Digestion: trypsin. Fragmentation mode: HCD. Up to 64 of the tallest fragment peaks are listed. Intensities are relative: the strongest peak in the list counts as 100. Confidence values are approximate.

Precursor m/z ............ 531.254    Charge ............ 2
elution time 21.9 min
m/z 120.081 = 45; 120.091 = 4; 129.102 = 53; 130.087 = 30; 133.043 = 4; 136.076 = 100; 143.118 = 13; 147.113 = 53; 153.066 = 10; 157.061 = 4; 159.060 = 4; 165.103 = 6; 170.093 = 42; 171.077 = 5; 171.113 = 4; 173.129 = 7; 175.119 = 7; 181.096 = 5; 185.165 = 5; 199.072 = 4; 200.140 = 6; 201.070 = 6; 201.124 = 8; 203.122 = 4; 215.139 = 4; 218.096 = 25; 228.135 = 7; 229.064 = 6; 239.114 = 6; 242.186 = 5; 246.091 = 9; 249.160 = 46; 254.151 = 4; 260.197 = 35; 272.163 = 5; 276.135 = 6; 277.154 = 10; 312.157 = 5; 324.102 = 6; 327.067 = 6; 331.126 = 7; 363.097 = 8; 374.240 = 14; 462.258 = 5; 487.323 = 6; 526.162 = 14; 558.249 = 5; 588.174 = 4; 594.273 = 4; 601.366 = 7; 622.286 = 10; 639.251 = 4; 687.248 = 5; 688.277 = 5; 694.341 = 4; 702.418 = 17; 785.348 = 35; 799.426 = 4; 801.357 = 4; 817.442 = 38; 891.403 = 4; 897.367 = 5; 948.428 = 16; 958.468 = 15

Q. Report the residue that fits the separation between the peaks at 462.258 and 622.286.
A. The peaks are 160.028 apart, matching cysteine (C) with carbamidomethylation with residue mass 160.031.

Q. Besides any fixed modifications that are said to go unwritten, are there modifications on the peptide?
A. Yes, as follows: carbamidomethylation on C4.

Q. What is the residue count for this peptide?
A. 8 residues.

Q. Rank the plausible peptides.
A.
  LYYC[Carbamidomethyl]SDIK: high

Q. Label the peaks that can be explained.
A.
mz,ion
129.102,y_1-H2O
130.087,y_1-NH3
133.043,imm. C(cam)
136.076,imm. Y
147.113,y_1
242.186,y_2-H2O
249.160,a_2
260.197,y_2
277.154,b_2
324.102,internal YC[Carbamidomethyl]
363.097,internal C[Carbamidomethyl]SD
462.258,y_4
526.162,internal YC[Carbamidomethyl]SD
622.286,y_5
785.348,y_6

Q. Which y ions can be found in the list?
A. y1, y2, y4, y5 and y6.

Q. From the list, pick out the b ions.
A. b2.

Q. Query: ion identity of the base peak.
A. The m/z 136.076 peak is imm. Y, meaning the immonium ion of tyrosine.

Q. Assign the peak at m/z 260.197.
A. The annotation at m/z 260.197 is y_2, which stands for the last 2 residues (IK), charge 1+.